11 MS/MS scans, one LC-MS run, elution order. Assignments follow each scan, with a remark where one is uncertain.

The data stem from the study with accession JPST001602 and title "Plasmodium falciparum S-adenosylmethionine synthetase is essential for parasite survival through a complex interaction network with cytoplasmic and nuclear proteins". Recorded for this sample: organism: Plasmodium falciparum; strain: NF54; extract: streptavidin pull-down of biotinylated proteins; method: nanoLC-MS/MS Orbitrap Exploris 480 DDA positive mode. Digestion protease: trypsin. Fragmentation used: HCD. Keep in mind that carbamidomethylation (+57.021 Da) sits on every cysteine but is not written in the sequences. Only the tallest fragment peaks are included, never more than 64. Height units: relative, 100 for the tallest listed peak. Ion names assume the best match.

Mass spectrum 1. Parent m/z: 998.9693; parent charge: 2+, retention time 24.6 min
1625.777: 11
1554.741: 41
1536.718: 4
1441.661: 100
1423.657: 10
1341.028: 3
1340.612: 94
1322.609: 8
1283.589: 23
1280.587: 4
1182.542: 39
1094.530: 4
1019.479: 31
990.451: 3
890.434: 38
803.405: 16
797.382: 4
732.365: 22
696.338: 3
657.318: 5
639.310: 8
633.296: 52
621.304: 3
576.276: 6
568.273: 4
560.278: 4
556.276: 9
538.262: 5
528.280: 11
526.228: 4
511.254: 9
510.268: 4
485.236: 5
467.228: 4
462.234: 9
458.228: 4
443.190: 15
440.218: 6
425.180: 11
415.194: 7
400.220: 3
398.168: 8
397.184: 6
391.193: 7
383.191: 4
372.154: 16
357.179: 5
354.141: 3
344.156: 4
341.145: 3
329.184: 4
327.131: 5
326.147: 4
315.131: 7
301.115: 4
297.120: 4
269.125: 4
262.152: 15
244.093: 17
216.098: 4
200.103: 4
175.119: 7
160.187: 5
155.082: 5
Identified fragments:
m/z 576.276: y4
m/z 1182.542: y9
m/z 244.093: b2 +EN
m/z 301.115: b3 +G
m/z 528.280: b5 +KV
m/z 510.268: b5-H2O
m/z 511.254: b5-NH3
m/z 797.382: b8-H2O
m/z 216.098: a2
m/z 990.451: parent-NH3++
Top candidate: ENGKVTGEEEGKYHYEK
Conf.: 0.45
Alternative assignments: none

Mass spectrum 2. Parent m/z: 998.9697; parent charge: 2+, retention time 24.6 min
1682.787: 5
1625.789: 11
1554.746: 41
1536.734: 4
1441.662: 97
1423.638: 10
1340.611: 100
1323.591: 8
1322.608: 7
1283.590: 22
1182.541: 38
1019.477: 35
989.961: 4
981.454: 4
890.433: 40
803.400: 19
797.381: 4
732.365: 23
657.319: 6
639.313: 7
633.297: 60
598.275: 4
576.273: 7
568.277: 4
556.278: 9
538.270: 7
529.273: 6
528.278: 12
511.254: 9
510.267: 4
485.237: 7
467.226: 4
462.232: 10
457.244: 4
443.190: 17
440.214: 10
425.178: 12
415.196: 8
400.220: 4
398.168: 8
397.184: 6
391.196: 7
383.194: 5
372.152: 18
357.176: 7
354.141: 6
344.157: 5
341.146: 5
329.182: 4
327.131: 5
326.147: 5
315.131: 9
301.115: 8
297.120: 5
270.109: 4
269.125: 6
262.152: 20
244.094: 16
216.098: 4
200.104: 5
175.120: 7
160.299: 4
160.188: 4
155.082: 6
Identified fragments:
m/z 576.273: y4
m/z 1182.541: y9
m/z 244.094: b2 +EN
m/z 301.115: b3 +G
m/z 528.278: b5 +KV
m/z 510.267: b5-H2O
m/z 511.254: b5-NH3
m/z 797.381: b8-H2O
m/z 216.098: a2
m/z 989.961: parent-H2O++
Top candidate: ENGKVTGEEEGKYHYEK
Conf.: 0.35
Alternative assignments: none

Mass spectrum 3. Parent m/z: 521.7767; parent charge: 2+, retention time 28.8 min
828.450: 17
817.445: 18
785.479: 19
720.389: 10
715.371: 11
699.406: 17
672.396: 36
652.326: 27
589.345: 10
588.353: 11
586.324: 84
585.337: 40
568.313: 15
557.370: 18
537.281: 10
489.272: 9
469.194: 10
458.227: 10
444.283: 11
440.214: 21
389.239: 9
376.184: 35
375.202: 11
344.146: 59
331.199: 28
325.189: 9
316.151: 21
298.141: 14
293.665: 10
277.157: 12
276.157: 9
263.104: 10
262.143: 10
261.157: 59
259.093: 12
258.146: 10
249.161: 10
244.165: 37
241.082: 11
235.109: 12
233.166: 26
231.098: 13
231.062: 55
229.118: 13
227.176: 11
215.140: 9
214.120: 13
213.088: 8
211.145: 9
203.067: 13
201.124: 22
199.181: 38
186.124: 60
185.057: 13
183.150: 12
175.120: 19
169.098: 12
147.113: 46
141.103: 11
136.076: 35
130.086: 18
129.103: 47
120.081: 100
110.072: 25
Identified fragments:
m/z 147.113: y1 +K
m/z 699.406: y5
m/z 231.062: b2 +DD
m/z 344.146: b3 +I
m/z 129.103: y1-H2O
m/z 130.086: y1-NH3
m/z 203.067: a2
m/z 316.151: a3
m/z 136.076: imm. Y
Top candidate: DDIYYILK
Conf.: 0.25
Alternative assignments: none
Likely co-fragmented peptide: EELDILSPK, charge 2, m/z 522.29; its peaks: y2 244.165, b2 259.093, y3 331.199, y4 444.283, y5 557.370, y6 672.396, y7 785.479

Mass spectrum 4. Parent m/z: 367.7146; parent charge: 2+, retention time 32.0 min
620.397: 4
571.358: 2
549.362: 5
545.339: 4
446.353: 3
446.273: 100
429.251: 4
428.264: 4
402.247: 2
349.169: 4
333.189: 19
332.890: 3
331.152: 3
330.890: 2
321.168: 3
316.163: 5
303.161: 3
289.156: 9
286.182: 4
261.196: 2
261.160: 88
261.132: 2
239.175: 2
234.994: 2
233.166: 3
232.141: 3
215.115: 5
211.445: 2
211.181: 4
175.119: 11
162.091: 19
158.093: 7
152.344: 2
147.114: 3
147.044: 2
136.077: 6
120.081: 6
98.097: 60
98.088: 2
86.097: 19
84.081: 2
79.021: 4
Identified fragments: none made
Top candidate: unidentified

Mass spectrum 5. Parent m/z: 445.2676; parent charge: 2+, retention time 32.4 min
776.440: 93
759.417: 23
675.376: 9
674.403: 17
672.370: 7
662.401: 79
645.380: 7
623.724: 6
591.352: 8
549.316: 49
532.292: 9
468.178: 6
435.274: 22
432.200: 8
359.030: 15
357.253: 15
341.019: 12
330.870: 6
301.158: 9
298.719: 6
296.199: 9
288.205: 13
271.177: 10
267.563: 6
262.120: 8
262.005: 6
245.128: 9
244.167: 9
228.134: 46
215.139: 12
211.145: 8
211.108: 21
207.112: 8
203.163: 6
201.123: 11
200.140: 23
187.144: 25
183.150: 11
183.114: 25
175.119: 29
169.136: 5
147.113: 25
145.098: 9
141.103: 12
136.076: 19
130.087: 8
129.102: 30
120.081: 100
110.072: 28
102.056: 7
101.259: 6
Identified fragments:
m/z 175.119: y1 +R
m/z 288.205: y2 +L
m/z 435.274: y3 +F
m/z 549.316: y4 +N
m/z 662.401: y5 +I
m/z 776.440: y6 +N
m/z 228.134: b2 +IN
m/z 271.177: y2-NH3
m/z 532.292: y4-NH3
m/z 645.380: y5-NH3
m/z 759.417: y6-NH3
m/z 211.108: b2-NH3
m/z 200.140: a2
m/z 262.120: NF internal
m/z 120.081: imm. F
Top candidate: ININFLR
Conf.: 0.99
Alternative assignments: none
Modified residues: none
Calculated monoisotopic mass: 888.5181 Da

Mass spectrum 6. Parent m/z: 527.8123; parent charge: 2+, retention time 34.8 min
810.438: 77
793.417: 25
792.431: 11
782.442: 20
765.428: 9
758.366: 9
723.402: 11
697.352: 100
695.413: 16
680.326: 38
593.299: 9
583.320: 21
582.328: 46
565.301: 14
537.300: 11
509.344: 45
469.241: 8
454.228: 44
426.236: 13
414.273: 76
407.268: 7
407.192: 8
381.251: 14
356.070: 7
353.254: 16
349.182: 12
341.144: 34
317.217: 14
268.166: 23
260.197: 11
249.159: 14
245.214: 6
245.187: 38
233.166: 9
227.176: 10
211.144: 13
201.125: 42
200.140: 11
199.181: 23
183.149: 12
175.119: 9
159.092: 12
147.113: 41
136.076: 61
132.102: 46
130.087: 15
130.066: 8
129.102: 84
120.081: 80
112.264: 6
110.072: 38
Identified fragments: none made
Top candidate: no peptide assigned

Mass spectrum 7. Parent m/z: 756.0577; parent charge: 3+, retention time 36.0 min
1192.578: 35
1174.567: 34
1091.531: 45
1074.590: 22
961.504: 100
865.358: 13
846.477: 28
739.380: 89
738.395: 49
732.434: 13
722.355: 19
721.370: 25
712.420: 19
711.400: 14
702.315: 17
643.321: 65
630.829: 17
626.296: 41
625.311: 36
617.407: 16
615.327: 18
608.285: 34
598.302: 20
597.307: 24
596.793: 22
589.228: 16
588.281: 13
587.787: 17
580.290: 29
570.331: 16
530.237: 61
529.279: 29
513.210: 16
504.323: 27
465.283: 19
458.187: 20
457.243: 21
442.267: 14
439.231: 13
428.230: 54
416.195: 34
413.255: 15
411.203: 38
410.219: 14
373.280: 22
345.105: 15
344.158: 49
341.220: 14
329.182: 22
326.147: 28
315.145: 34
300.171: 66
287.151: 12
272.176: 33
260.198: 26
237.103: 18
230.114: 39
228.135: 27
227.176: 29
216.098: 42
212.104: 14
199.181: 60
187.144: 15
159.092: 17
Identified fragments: none made
Top candidate: no peptide assigned

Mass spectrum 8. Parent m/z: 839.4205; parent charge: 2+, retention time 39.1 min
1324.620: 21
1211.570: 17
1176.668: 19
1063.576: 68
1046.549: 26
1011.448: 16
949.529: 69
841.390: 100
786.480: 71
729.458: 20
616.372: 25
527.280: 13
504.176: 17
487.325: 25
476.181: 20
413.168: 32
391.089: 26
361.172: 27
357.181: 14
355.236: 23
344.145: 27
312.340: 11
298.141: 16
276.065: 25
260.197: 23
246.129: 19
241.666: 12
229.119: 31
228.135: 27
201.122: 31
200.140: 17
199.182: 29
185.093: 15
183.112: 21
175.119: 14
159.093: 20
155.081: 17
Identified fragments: none made
Top candidate: none found

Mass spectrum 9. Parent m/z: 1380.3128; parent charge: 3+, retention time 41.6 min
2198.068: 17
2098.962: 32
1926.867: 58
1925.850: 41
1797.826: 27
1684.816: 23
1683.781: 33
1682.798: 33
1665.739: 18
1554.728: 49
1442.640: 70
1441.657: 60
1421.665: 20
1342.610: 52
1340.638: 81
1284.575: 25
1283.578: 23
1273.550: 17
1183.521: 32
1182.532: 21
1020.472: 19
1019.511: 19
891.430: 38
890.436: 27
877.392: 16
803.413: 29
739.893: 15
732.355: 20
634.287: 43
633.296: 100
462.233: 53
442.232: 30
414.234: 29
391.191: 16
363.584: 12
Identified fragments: none made
Top candidate: unknown

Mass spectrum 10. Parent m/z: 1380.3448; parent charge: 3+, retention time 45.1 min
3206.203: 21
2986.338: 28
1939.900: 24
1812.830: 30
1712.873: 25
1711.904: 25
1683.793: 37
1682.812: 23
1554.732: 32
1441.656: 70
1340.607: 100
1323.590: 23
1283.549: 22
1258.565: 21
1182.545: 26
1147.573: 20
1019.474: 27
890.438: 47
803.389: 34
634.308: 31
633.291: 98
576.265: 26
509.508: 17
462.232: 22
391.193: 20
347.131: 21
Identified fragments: none made
Top candidate: unknown

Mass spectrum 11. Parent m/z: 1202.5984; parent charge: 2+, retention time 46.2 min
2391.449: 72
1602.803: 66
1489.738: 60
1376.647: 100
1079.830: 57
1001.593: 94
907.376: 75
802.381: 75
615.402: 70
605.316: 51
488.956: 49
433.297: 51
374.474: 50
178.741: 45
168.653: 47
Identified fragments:
m/z 907.376: y7
m/z 1376.647: y11
m/z 1489.738: y12 +I
m/z 1602.803: y13 +L
m/z 802.381: b7
Top candidate: IESETELLIQEVINIECEDK
Conf.: 0.60
Alternative assignments: none